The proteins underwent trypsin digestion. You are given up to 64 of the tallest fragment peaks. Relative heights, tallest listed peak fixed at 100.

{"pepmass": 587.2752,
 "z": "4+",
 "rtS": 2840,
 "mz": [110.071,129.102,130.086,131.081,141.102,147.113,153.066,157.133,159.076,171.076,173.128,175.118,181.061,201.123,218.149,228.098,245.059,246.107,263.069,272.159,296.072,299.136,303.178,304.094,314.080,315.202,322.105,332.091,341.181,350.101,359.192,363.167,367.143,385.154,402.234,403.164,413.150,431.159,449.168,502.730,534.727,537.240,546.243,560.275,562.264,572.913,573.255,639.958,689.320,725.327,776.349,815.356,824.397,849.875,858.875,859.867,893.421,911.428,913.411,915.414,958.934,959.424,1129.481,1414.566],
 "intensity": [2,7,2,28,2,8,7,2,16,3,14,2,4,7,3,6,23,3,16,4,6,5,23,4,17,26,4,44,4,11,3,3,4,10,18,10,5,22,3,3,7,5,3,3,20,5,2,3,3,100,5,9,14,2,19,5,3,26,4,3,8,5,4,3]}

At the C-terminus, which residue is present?
Arginine, written R.

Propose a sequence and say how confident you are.
SASALSISGGEEKSEHSEAADQR, almost certain, 99%

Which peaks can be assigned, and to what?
[(175.118, "y1"), (303.178, "y2"), (560.275, "y5"), (689.320, "y6"), (776.349, "y7"), (913.411, "y8"), (1129.481, "y10"), (815.356, "y15 2+"), (858.875, "y16 2+"), (572.913, "y16 3+"), (915.414, "y17 2+"), (958.934, "y18 2+"), (159.076, "b2"), (246.107, "b3"), (849.875, "y16-H2O 2+"), (228.098, "b3-H2O"), (299.136, "b4-H2O"), (131.081, "a2"), (272.159, "int(SAL)"), (359.192, "int(SALS)"), (110.071, "immonium H")]

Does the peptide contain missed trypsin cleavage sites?
It contains 1, located after K13.

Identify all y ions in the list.
y1, y2, y5, y6, y7, y8, y10, y15, y16, y17 and y18.

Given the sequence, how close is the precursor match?
By calculation the m/z is 587.2756, which means an error of -0.6 ppm.

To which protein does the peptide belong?
Nebulin (Neb, A0A571BF58), residues 7392 to 7414; the same sequence is also encoded elsewhere (other genes: 1).